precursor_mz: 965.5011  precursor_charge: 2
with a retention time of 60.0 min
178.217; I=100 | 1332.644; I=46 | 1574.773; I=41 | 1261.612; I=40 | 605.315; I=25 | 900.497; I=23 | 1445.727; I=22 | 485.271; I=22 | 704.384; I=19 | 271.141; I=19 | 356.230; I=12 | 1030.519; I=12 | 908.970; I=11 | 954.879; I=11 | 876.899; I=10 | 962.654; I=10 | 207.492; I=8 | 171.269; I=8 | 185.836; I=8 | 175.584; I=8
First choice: IK(gg)ELASC(cam)NPVVLEESK
Probability correct: 99%
Alternatives: n/a
Modifications: a diglycine remnant of ubiquitin on K2 and carbamidomethylation on C7
Molecular formula: C82H140N22O29S
Calculated monoisotopic mass: 1928.9877 Da
Mass error: -0.0 ppm
Share of listed intensity explained: 60%
Bonds covered: 8 of 15
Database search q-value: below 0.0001
Source protein: Chromodomain Y-like protein (CDYL, Q9Y232)
Location: 537-552
Order taken from the database: S6-N8, P9-V10, L12-K16
Identified fragments:
356.230,b2
485.271,b3
605.315,y5
704.384,y6
900.497,y8
908.970,y15^2
1030.519,b8
1261.612,y11
1332.644,y12
1445.727,y13
1574.773,y14

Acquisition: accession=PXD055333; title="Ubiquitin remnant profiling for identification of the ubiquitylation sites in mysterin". The analysed material came from Homo sapiens. Sample details: strain: HEK293T; material: cells; genotype: mysterin RING finger and ATPase mutant (H4014N/K2426A/K2775A) overexpression; extract: K-ε-GG ubiquitin remnant peptide enrichment. Digestion of the proteins employed trypsin. Setup: Orbitrap Fusion Lumos, HCD.